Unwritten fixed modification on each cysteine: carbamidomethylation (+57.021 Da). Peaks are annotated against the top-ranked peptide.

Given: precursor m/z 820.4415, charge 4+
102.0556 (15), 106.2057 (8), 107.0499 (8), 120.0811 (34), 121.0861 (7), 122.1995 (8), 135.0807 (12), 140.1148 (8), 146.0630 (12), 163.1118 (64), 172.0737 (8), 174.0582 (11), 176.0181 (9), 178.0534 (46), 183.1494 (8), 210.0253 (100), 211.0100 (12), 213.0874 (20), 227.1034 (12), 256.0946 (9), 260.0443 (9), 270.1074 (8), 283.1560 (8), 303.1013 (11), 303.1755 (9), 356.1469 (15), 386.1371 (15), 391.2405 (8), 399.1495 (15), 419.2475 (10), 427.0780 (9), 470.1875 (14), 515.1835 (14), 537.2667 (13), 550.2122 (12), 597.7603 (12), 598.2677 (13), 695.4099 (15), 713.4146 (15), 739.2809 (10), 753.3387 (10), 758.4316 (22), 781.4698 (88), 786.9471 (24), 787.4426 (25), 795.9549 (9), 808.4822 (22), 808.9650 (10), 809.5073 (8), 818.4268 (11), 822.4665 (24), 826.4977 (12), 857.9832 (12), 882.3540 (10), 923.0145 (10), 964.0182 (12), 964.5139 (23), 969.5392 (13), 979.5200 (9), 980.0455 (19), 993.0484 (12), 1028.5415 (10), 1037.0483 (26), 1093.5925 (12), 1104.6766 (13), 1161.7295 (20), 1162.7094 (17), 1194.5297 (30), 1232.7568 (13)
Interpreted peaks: 781.4698 is y7, 391.2405 is y7^2, 1104.6766 is y10 +PLL, 1161.7295 is y11 +G, 1232.7568 is y12 +A, 758.4316 is y15^2 +PDA, 786.9471 is y16^2 +G, 822.4665 is y17^2 +A, 857.9832 is y18^2 +A, 964.0182 is y20^2 +PD, 818.4268 is y26^3, 979.5200 is y31^3, 713.4146 is b8, 826.4977 is b9 +I, 695.4099 is b8-H2O, 808.4822 is b9-H2O, 270.1074 is internal GPD, 399.1495 is internal PEGD, 470.1875 is internal PEGDA, 102.0556 is immonium E, 787.4426 is y16^2 13C, 964.5139 is y20^2 13C
Possible peptides:
- LTAGLGSLIPEGDAGPDAAGPDAAGPLLPGRPQVK [90%]
Modified residues: none; Chemical formula: C144H236N40O47; Theoretical neutral mass: 3277.7307 Da; Precursor mass error: +1.9 ppm; Backbone bonds with an ion: 12 of 34; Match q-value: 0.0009; From protein: Carboxypeptidase D (CPD, O75976); Organism: Homo sapiens; Precursor neutral mass: 3277.737 Da; Residues the ladder does not order: L1-G4, L5-L8, P10-G15, P16-D17, P21-A23, P26-L28, P29-K35

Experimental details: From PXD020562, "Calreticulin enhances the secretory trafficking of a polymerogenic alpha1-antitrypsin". Source organism: Homo sapiens. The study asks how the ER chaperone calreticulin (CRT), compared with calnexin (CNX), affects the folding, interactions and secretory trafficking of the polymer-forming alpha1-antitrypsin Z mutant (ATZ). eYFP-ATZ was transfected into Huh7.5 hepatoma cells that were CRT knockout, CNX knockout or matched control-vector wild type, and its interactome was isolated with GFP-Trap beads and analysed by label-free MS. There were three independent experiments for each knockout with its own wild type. Experimental condition: strain: Huh7.5; material: hepatoma cells; treatment: transfected with eYFP-ATZ; extract: GFP-Trap pull-down of eYFP-ATZ. Digestion protease: trypsin. Frag. method: HCD.